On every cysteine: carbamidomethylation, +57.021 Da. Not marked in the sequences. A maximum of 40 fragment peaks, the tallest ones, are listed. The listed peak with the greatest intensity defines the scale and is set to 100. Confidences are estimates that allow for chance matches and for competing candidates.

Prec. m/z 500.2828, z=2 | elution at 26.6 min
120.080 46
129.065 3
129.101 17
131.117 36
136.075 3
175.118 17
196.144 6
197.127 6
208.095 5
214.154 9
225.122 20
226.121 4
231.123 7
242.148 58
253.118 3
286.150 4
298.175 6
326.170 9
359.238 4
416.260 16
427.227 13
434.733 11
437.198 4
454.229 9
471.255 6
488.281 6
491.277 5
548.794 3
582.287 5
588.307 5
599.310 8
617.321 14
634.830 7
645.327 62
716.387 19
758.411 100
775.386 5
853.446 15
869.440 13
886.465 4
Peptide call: LQIGGDIQR
Assignment confidence: 0.99
Mods: none; Molecular formula: C42H74N14O14; Precursor mass error: +0.2 ppm; Cleavages seen: 6 of 8; Protein's organism: Caenorhabditis elegans; Precursor neutral mass: 998.551 Da; Order taken from the database: G5-D6, I7-Q8
Assignments:
120.080 46 none
129.065 3 none
129.101 17 none
131.117 36 none
136.075 3 none
175.118 17 y1
196.144 6 none
197.127 6 none
208.095 5 none
214.154 9 a2
225.122 20 b2-NH3
226.121 4 none
231.123 7 none
242.148 58 b2
253.118 3 none
286.150 4 y2-NH3
298.175 6 none
326.170 9 none
359.238 4 none
416.260 16 y3
427.227 13 none
434.733 11 y8-H2O++
437.198 4 none
454.229 9 none
471.255 6 none
488.281 6 none
491.277 5 precursor-H2O++
548.794 3 none
582.287 5 none
588.307 5 y5
599.310 8 none
617.321 14 none
634.830 7 none
645.327 62 y6
716.387 19 none
758.411 100 y7
775.386 5 none
853.446 15 none
869.440 13 y8-NH3
886.465 4 y8

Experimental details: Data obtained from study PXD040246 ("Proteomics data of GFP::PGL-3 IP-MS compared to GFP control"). The sample was obtained from Caenorhabditis elegans. Experimental condition: material: embryos; treatment: heat stress (26 °C); extract: GFP-Trap immunoprecipitation. Cleavage enzyme: trypsin. Fragmentation: HCD; instrument: Orbitrap Exploris 480.